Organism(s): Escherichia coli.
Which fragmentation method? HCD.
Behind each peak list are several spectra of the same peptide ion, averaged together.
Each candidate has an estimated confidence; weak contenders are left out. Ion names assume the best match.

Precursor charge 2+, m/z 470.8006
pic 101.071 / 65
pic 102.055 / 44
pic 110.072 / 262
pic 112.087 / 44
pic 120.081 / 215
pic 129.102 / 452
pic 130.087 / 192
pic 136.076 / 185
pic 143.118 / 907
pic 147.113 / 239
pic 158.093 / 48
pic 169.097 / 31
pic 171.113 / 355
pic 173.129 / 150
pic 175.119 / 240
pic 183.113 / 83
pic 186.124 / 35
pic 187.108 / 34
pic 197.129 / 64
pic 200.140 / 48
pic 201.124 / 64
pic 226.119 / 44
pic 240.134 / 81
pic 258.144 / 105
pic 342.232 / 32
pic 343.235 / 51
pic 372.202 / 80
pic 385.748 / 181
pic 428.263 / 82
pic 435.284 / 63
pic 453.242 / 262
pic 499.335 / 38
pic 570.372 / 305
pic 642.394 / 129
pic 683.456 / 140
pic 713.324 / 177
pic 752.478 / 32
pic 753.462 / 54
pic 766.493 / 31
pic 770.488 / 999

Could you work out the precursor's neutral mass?
That works out to 939.587 Da: (m/z − 1.00728) × 2.

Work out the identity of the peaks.
imm. R-NH3: 112.087
y1-H2O: 129.102
y1-NH3: 130.087
a2: 143.118
y1: 147.113
internal VS-H2O: 169.097
b2: 171.113
internal SI-CO: 173.129
internal SI-H2O: 183.113
internal VS: 187.108
internal PV: 197.129
internal SI: 201.124
b3-H2O: 240.134
b3: 258.144
y6²⁺: 342.232
y3: 343.235
y7²⁺: 385.748
internal SIAR: 428.263
y8²⁺: 435.284
y4: 499.335
y5: 570.372
y6: 683.456
y7-H2O: 752.478
y7-NH3: 753.462
y7: 770.488

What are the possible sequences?
AVSIARPVK, probability 99%

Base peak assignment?
The ion at m/z 770.488 is y7, corresponding to the last 7 residues (SIARPVK), charge 1+.

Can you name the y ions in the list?
y1, y3, y4, y5, y6, y7 and y8.

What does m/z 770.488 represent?
m/z 770.488 represents y7, namely the last 7 residues (SIARPVK), charge 1+.